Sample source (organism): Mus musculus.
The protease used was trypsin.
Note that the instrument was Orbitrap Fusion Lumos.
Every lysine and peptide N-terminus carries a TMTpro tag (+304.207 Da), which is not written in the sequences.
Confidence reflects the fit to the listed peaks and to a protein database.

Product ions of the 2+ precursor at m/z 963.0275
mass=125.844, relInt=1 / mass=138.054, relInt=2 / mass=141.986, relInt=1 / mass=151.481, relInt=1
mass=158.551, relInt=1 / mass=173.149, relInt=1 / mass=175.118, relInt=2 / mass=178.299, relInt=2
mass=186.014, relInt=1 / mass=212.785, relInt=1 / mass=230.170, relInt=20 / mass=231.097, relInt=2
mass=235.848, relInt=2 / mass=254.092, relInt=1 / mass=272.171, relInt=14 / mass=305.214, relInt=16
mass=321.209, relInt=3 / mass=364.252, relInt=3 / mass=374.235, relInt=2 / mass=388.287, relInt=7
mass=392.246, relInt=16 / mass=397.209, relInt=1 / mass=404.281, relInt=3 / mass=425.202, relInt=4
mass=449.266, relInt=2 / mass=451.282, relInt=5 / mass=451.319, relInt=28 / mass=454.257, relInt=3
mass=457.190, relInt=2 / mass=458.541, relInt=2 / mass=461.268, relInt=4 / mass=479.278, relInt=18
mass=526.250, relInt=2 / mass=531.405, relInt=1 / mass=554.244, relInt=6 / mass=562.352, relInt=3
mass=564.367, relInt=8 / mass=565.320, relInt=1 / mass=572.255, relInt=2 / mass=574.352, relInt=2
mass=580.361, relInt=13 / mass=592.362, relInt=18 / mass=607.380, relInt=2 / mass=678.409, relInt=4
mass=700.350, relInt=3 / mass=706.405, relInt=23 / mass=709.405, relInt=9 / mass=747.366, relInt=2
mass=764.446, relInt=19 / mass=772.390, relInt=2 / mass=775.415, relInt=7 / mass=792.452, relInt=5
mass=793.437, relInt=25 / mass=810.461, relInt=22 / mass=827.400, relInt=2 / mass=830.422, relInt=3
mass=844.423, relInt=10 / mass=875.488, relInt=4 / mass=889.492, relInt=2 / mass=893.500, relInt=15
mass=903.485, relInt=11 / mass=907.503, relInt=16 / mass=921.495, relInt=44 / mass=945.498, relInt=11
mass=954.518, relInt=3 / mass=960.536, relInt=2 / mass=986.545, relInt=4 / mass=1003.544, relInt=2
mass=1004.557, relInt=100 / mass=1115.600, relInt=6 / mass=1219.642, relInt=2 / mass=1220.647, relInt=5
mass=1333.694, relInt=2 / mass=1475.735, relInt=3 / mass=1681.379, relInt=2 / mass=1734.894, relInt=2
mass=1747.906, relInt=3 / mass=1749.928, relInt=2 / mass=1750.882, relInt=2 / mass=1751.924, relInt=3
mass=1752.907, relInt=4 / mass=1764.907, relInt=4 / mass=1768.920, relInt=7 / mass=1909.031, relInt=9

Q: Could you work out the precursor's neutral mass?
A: Using (m/z − 1.00728) × 2, the mass is 1924.040 Da.

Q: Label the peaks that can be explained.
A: int TE (231.097); whole tag (305.214); a1 (364.252); b1 (392.246); int PPTE (425.202); a2 (451.282); y1 (451.319); int PTEE (457.190); b2-H2O (461.268); b2 (479.278); int PPTEE (554.244); y2-H2O (562.352); a3 (564.367); b3-H2O (574.352); y2 (580.361); b3 (592.362); a4 (678.409); b4 (706.405); y3 (709.405); b5 (793.437); y5-H2O (889.492); a6 (893.500); b6-H2O (903.485); y5 (907.503); b6 (921.495); prec-NH3++ (954.518); y6-H2O (986.545); y6 (1004.557); b8 (1115.600); y8 (1219.642); y9 (1333.694)

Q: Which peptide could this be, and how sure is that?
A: SSLNSQPPTEEK
How sure: 0.99